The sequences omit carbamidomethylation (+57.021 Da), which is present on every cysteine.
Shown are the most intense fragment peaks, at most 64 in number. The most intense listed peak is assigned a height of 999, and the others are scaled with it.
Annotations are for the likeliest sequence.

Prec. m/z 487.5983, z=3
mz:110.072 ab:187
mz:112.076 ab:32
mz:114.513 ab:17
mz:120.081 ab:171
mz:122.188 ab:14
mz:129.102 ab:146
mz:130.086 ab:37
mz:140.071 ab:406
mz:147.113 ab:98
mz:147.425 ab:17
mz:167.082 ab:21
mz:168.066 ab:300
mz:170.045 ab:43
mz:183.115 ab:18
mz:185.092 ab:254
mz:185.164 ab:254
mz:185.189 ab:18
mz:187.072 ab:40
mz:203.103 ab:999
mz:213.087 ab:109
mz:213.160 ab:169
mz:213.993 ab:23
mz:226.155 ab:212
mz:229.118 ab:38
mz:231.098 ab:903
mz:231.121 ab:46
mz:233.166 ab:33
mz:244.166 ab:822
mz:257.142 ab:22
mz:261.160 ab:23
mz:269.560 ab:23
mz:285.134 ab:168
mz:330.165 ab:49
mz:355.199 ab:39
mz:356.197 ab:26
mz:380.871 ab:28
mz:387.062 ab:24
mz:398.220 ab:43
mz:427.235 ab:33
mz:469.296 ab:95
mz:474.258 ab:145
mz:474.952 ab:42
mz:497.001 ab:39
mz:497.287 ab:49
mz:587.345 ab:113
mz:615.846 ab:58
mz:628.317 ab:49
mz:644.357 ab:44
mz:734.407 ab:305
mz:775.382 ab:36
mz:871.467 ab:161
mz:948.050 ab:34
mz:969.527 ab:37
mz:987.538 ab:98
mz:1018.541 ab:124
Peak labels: 147.113 [y1], 244.166 [y2], 474.258 [y4], 587.345 [y5], 734.407 [y6], 871.467 [y7], 1018.541 [y8], 615.846 [y10 2+], 231.098 [b2], 330.165 [b3], 987.538 [b8], 129.102 [y1-H2O], 130.086 [y1-NH3], 226.155 [y2-H2O], 355.199 [y3-H2O], 229.118 [y4-NH3 2+], 427.235 [y7-H2O 2+], 213.087 [b2-H2O], 969.527 [b8-H2O], 203.103 [a2], 185.164 [int VL-CO], 213.160 [int VL], 233.166 [int LF-CO], 257.142 [int FH-CO], 261.160 [int LF], 285.134 [int FH], 398.220 [int LFH], 497.287 [int VLFH], 110.072 [immonium H], 120.081 [immonium F]
Ranking:
  TEVLFHFLTEPK (confidence 99%)
Molecular formula: C70H105N15O19
Theoretical neutral mass: 1459.7711 Da
Mass error: +1.3 ppm
Share of listed intensity explained: 77%
Cleavages seen: 9 of 11
Protein's organism: Homo sapiens
Neutral mass: 1459.773 Da

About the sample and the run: Sample origin: Homo sapiens. Fragment ions were generated by HCD.